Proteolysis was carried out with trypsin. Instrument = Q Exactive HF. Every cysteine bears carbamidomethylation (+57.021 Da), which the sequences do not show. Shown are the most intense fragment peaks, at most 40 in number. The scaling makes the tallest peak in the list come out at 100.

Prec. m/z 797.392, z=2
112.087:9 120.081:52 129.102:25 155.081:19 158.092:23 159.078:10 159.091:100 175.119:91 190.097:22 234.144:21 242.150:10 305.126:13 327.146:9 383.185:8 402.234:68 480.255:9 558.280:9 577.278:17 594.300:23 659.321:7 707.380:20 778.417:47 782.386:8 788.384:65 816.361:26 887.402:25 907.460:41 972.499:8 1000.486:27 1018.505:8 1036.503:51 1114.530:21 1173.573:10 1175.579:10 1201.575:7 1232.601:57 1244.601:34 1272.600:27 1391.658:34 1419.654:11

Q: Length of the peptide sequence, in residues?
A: Peptide length = 14 residues.

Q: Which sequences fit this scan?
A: ASWGREQ(+0.98)ALNSAFR, 99%

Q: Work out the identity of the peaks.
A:
159.091 → immonium W
175.119 → y1
788.384 → parent-H2O(2+)
1232.601 → y11-NH3
120.081 → immonium F
1036.503 → y9
778.417 → y7
907.460 → y8
1244.601 → a12
1272.600 → b12
1000.486 → b9
816.361 → b7
887.402 → b8
594.300 → y5
158.092 → y1-NH3
1114.530 → b10
707.380 → y6
577.278 → y5-NH3
1419.654 → b13
1175.579 → y10-NH3
159.078 → b2
1173.573 → a11
558.280 → b5
327.146 → b3-H2O
112.087 → immonium R-NH3
480.255 → y4
1018.505 → y9-H2O
1201.575 → b11

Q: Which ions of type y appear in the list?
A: y1, y4, y5, y6, y7, y8 and y9.

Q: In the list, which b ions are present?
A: b2, b5, b7, b8, b9, b10, b11, b12 and b13.